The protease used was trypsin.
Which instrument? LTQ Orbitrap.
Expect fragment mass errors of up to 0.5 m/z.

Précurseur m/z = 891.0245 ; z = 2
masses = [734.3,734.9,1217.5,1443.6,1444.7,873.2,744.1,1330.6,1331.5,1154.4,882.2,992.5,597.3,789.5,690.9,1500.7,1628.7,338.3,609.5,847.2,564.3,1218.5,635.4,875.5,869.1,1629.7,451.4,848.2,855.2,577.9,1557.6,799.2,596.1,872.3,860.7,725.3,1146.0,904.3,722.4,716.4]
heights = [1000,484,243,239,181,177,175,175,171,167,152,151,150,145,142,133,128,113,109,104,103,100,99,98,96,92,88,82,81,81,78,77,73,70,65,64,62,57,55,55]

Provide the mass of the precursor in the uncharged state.
Applying (m/z − 1.00728) × 2 yields 1780.034 Da.

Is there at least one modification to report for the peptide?
Yes, modified as follows: a heavy SILAC label on R7 and a heavy SILAC label on K17.

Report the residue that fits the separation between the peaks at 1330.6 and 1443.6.
Here the gap is 113.0, a match for leucine or isoleucine (L/I) with its residue mass of 113.1.

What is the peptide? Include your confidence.
ALESPER[Label:13C(6)]PFLAILGGAK[Label:13C(6)] (99%)

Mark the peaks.
y4 = 338.3; y5 = 451.4; y6 = 564.3; y11(2+) = 577.9; y7 = 635.4; y13(2+) = 690.9; b13(2+) = 722.4; y14-H2O(2+) = 725.3; y14(2+) = 734.3; y15(2+) = 799.2; precursor-H2O(2+) = 882.2; y10 = 992.5; y11 = 1154.4; b11 = 1217.5; b11 iso1 = 1218.5; b12 = 1330.6; b12 iso1 = 1331.5; b13 = 1443.6; b13 iso1 = 1444.7; b14 = 1500.7; b15 = 1557.6; b16 = 1628.7; b16 iso1 = 1629.7

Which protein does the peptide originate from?
Phosphoglycerate kinase 1 (Pgk1, P09411), residues 200 to 216.

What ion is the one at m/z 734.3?
At m/z 734.3 the ion is y14(2+), which denotes the last 14 residues (SPERPFLAILGGAK), charge 2+.

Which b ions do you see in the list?
b11, b12, b13, b14, b15 and b16.